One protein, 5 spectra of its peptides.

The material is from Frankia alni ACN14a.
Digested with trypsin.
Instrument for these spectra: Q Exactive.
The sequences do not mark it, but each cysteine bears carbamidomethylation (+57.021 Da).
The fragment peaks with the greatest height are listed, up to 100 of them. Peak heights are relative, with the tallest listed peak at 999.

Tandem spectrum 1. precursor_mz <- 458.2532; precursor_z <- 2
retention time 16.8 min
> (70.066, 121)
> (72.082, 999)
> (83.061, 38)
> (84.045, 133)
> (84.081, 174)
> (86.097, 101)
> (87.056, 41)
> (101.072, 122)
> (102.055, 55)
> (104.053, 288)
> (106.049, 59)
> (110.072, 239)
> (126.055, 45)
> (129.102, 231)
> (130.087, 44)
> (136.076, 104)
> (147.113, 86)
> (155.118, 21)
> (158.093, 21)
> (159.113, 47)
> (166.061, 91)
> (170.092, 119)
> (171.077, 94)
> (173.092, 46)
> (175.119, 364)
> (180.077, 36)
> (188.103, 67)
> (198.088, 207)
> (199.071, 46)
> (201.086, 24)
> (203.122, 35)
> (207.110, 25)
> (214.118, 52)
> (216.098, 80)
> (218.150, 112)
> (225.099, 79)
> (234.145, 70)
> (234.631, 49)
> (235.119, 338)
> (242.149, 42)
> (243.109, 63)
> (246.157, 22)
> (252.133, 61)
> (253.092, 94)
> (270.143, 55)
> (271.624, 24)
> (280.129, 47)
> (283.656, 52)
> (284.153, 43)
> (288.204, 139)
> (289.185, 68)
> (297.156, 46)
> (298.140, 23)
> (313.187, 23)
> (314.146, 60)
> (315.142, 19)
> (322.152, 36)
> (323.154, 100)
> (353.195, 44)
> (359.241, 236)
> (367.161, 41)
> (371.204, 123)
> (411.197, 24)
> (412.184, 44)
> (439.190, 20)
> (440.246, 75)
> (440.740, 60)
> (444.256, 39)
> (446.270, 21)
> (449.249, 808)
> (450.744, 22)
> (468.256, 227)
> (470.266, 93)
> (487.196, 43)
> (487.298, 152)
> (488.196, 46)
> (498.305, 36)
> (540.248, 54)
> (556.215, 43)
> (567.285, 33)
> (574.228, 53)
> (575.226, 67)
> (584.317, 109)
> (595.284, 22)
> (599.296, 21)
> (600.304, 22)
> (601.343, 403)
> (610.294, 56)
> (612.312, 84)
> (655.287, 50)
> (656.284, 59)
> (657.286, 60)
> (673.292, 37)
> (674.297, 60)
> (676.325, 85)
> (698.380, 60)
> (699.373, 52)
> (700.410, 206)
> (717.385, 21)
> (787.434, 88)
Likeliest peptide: QSVNQALR (secure)
Fragment ions: {"72.08": "imm. V", "84.05": "imm. Q-NH3", "86.10": "imm. L/I", "87.06": "imm. N", "101.07": "a(1)", "158.09": "y(1)-NH3", "175.12": "y(1)", "188.10": "a(2)", "198.09": "b(2)-H2O", "199.07": "b(2)-NH3", "214.12": "int(VN)", "216.10": "b(2)", "243.11": "int(NQ)", "288.20": "y(2)", "297.16": "b(3)-H2O", "298.14": "b(3)-NH3", "313.19": "int(QAL)", "314.15": "int(NQA)", "359.24": "y(3)", "411.20": "b(4)-H2O", "412.18": "b(4)-NH3", "449.25": "p-H2O++", "487.30": "y(4)", "584.32": "y(5)-NH3", "601.34": "y(5)", "610.29": "b(6)-H2O", "700.41": "y(6)"}
Apparently also in the isolation window: AYHDSVVMPHSK/3 at m/z 457.55, with y(1) 147.11, y(2) 234.15, y(3) 371.20, y(4) 468.26, b(4) 487.20, b(5) 574.23, y(5) 599.30, b(6) 673.29

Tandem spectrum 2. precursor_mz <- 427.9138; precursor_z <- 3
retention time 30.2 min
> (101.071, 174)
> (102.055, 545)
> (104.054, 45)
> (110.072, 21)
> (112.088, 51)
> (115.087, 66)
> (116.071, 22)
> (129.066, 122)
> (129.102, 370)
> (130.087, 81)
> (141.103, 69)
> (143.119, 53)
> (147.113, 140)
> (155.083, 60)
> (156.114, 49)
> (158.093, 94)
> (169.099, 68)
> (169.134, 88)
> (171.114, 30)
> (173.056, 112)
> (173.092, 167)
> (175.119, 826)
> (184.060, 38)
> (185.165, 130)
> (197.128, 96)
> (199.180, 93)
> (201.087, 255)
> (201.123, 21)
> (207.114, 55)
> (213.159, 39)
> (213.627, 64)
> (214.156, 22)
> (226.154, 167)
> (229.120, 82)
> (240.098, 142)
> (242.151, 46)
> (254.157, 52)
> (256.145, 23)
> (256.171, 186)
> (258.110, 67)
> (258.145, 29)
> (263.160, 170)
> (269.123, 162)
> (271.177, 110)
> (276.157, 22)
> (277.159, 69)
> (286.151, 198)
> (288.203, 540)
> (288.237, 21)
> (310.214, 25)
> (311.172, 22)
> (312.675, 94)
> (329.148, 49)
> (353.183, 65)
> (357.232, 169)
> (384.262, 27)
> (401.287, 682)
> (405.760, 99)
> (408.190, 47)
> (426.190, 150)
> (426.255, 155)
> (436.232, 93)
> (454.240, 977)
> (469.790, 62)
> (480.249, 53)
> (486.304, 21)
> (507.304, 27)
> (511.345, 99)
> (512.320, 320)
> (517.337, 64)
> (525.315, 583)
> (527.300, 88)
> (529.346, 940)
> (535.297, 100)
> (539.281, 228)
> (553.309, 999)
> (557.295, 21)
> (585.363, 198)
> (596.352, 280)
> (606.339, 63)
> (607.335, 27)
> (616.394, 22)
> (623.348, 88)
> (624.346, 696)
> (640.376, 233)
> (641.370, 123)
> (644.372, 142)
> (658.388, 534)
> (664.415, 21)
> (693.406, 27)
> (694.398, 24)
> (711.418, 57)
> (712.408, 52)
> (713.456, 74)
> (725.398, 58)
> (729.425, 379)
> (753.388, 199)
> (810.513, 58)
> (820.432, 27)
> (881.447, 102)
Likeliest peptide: ERPAVAEQLIR (secure)
Fragment ions: {"101.07": "imm. Q", "102.06": "a(1)", "112.09": "imm. R-NH3", "141.10": "int(PA-CO)", "143.12": "int(AV-CO)", "158.09": "y(1)-NH3", "169.10": "int(PA)", "171.11": "int(AV)", "173.09": "int(AE-CO)", "175.12": "y(1)", "201.09": "int(AE)", "214.16": "int(QL-CO)", "240.10": "int(EQ-H2O)", "242.15": "int(QL)", "258.11": "int(EQ)", "269.12": "b(2)-NH3", "271.18": "y(2)-NH3", "277.16": "b(5)++", "286.15": "b(2)", "288.20": "y(2)", "312.68": "b(6)++", "329.15": "int(AEQ)", "384.26": "y(3)-NH3", "401.29": "y(3)", "436.23": "b(4)-H2O", "454.24": "b(4)", "512.32": "y(4)-NH3", "525.32": "a(5)", "529.35": "y(4)", "535.30": "b(5)-H2O", "553.31": "b(5)", "596.35": "a(6)", "606.34": "b(6)-H2O", "624.35": "b(6)", "640.38": "y(5)-H2O", "641.37": "p++", "658.39": "y(5)", "711.42": "y(6)-H2O", "725.40": "a(7)", "729.43": "y(6)", "753.39": "b(7)", "881.45": "b(8)"}

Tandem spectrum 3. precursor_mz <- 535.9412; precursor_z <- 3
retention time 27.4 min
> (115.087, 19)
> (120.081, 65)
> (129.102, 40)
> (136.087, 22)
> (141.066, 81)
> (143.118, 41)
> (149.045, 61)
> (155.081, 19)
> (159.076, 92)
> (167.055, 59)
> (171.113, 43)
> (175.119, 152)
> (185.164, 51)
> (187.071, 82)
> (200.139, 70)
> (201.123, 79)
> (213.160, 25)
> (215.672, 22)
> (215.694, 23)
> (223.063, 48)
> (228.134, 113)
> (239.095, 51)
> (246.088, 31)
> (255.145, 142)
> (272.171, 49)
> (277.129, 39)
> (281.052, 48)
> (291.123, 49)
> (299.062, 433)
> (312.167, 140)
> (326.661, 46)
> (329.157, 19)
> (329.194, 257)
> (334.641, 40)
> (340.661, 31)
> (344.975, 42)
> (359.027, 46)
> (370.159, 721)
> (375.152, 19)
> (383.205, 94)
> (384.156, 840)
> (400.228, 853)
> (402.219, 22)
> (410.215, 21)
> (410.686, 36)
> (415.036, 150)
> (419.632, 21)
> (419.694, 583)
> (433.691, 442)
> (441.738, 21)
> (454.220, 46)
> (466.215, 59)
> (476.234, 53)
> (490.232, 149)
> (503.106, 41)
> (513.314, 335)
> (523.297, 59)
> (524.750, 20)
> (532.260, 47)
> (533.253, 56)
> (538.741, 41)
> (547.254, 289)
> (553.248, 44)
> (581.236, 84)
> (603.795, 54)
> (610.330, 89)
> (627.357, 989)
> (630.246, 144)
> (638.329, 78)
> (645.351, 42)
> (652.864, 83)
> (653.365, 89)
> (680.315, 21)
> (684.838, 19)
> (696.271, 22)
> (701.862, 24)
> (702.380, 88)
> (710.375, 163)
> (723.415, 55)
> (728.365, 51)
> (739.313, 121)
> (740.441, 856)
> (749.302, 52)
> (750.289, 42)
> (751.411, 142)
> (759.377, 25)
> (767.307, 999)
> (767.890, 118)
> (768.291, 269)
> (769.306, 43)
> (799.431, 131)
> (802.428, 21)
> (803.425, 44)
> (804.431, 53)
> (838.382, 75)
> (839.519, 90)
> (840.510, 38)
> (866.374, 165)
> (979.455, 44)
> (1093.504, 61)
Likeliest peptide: ADDGRDHVLNIAGPR (secure)
Fragment ions: {"155.08": "int(GP)", "159.08": "a(2)", "175.12": "y(1)", "185.16": "int(VL-CO)", "187.07": "b(2)", "200.14": "int(LN-CO)", "213.16": "int(VL)", "228.13": "int(LN)", "255.15": "y(2)-NH3", "272.17": "y(2)", "312.17": "y(3)-NH3", "329.16": "int(DGR)", "329.19": "y(3)", "375.15": "b(7)-H2O++", "383.21": "y(4)-NH3", "384.16": "b(7)++", "400.23": "y(4)", "433.69": "b(8)++", "466.22": "int(GRDH)", "490.23": "b(9)++", "513.31": "y(5)", "538.74": "b(10)-NH3++", "547.25": "b(10)++", "603.80": "b(11)++", "610.33": "y(6)-NH3", "627.36": "y(6)", "630.25": "b(6)", "652.86": "y(12)++", "653.37": "y(12)++ 13C", "701.86": "y(13)-NH3++", "710.38": "y(13)++", "723.42": "y(7)-NH3", "739.31": "a(7)", "740.44": "y(7)", "749.30": "b(7)-H2O", "759.38": "y(14)-NH3++", "767.31": "b(7)", "767.89": "y(14)++", "838.38": "a(8)", "866.37": "b(8)", "979.46": "b(9)", "1093.50": "b(10)"}

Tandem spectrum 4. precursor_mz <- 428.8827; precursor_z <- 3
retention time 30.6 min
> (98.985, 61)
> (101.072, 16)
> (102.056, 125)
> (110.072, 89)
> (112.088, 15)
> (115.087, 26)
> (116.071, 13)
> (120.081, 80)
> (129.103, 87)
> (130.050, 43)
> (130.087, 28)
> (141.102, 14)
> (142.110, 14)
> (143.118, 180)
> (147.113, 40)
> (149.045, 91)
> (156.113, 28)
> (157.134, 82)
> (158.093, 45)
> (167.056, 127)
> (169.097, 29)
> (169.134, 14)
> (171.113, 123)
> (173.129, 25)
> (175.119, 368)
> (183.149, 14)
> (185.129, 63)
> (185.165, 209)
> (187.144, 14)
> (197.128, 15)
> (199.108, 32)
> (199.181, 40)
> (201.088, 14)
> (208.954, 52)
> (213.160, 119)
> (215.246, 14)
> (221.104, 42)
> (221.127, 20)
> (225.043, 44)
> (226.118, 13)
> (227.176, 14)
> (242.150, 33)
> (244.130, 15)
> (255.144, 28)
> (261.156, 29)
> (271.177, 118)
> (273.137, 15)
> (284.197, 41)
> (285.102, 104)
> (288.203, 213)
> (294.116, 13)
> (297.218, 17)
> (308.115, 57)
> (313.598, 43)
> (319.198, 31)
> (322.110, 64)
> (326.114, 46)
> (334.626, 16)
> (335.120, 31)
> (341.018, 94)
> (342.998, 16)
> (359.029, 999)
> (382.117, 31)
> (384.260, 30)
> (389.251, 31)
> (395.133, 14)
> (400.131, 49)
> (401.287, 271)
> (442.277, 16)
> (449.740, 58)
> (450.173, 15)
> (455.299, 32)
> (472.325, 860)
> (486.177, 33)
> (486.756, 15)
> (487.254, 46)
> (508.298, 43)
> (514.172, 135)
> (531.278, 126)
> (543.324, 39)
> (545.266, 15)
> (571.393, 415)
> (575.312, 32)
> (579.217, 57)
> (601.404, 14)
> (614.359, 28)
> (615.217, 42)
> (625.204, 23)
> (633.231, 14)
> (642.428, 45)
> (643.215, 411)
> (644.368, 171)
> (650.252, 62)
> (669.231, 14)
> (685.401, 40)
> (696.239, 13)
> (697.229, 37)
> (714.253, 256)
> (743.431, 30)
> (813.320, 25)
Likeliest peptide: M(ox)HDNEAVALLR (secure)
Fragment ions: {"102.06": "imm. E", "110.07": "imm. H", "112.09": "imm. R-NH3", "157.13": "int(AL-CO)", "158.09": "y(1)-NH3", "175.12": "y(1)", "185.13": "int(AL)", "199.18": "int(LL-CO)", "201.09": "int(EA)", "221.10": "b(2)-CH4SO", "227.18": "int(LL)", "271.18": "y(2)-NH3", "284.20": "int(VAL)", "285.10": "b(2)", "288.20": "y(2)", "313.60": "b(5)-NH3++", "322.11": "b(5)++", "382.12": "b(3)-H2O", "384.26": "y(3)-NH3", "400.13": "b(3)", "401.29": "y(3)", "450.17": "b(4)-CH4SO", "455.30": "y(4)-NH3", "472.33": "y(4)", "486.18": "a(4)", "514.17": "b(4)", "571.39": "y(5)", "579.22": "b(5)-CH4SO", "615.22": "a(5)", "625.20": "b(5)-H2O", "642.43": "y(6)", "643.22": "b(5)", "650.25": "b(6)-CH4SO", "696.24": "b(6)-H2O", "697.23": "b(6)-NH3", "714.25": "b(6)", "813.32": "b(7)"}
Apparently also in the isolation window: GLAATGLPR/2 at m/z 428.26, with b(2) 171.11, b(3) 242.15, y(4) 442.28, y(5) 543.32, y(6) 614.36, y(7) 685.40

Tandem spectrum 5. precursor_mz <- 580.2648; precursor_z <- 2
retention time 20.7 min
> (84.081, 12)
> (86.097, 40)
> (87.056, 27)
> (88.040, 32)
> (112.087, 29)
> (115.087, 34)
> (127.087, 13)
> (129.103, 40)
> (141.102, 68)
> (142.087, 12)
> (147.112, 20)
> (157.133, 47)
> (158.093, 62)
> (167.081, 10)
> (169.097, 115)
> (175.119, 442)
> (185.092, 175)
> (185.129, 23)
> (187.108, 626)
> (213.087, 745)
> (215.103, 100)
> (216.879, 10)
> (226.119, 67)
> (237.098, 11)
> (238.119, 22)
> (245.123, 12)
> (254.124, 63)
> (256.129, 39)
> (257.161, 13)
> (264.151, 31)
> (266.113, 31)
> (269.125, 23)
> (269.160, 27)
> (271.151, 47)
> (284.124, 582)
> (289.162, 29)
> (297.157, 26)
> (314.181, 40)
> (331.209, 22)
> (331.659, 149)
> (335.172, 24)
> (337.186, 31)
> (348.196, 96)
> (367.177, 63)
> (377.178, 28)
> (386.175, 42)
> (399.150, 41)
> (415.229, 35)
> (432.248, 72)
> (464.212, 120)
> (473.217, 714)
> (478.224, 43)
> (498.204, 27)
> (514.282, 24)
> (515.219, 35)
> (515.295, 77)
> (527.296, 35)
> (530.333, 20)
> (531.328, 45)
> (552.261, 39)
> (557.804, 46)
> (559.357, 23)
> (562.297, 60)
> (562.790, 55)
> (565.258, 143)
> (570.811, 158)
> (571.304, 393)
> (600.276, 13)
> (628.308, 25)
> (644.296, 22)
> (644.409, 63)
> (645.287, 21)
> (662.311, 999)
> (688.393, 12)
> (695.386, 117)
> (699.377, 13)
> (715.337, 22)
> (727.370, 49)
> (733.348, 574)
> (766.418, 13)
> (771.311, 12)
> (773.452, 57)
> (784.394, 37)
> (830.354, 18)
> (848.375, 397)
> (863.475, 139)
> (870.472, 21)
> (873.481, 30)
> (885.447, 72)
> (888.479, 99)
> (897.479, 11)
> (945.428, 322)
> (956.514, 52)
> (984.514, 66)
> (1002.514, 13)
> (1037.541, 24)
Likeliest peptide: DVPDAPSTSDR (secure)
Fragment ions: {"88.04": "a(1)", "112.09": "imm. R-NH3", "141.10": "int(AP-CO)", "158.09": "y(1)-NH3", "167.08": "int(PS-H2O)", "169.10": "int(AP)", "175.12": "y(1)", "185.09": "int(PS)", "187.11": "a(2)", "213.09": "int(PD)", "215.10": "b(2)", "238.12": "int(APS-H2O)", "256.13": "int(APS)", "284.12": "int(PDA)", "331.66": "y(6)++", "367.18": "y(7)++", "377.18": "y(3)", "464.21": "y(9)-H2O++", "473.22": "y(9)++", "478.22": "y(4)", "565.26": "y(5)", "644.30": "y(6)-H2O", "645.29": "y(6)-NH3", "662.31": "y(6)", "715.34": "y(7)-H2O", "733.35": "y(7)", "848.38": "y(8)", "945.43": "y(9)"}
Apparently also in the isolation window: NRDELVTGVR/2 at m/z 579.82, with b(2) 271.15, y(3) 331.21, b(4) 515.22, y(5) 531.33, b(5) 628.31, y(6) 644.41, b(6) 727.37, y(7) 773.45, b(8) 885.45, y(8) 888.48, b(9) 984.51

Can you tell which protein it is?
Uncharacterized protein (FRAAL5839, Q0RDJ8).

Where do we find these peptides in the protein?
DVPDAPSTSDR (6-16), MHDNEAVALLR (35-45), ADDGRDHVLNIAGPR (100-114), ERPAVAEQLIR (154-164), QSVNQALR (223-230).

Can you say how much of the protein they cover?
56 of 259 amino acid residues (22%).